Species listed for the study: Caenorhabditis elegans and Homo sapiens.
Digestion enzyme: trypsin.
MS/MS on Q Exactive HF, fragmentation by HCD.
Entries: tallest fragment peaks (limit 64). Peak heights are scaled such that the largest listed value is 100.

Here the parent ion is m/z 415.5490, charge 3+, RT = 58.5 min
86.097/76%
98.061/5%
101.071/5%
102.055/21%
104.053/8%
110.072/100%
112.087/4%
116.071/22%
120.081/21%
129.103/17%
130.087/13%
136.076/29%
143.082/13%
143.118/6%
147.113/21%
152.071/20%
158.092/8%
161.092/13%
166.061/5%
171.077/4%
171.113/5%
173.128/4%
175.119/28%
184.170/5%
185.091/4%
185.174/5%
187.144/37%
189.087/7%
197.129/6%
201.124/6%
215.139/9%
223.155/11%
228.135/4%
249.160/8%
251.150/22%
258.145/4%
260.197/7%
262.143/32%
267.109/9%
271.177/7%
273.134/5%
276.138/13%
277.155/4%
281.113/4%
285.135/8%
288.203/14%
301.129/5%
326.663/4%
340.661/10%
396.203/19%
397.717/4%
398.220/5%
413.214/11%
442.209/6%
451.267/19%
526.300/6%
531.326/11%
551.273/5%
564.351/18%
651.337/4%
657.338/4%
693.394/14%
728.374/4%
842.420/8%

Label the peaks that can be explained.
147.113 (y1), 413.214 (y3), 526.300 (y4), 657.338 (y5), 728.374 (y6), 842.420 (y7), 189.087 (b2), 129.103 (y1-H2O), 130.087 (y1-NH3), 258.145 (y2-H2O), 171.077 (b2-H2O), 161.092 (a2), 262.143 (a3), 86.097 (imm. L/I), 102.055 (imm. E), 104.053 (imm. M), 110.072 (imm. H)

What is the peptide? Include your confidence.
STTINAMLHEK (near certain, 99%)
Probable second peptide in the scan: HLYHELYLR [z=3] - 175.119 (y1), 251.150 (b2), 288.203 (y2), 451.267 (y3), 551.273 (b4), 564.351 (y4), 693.394 (y5)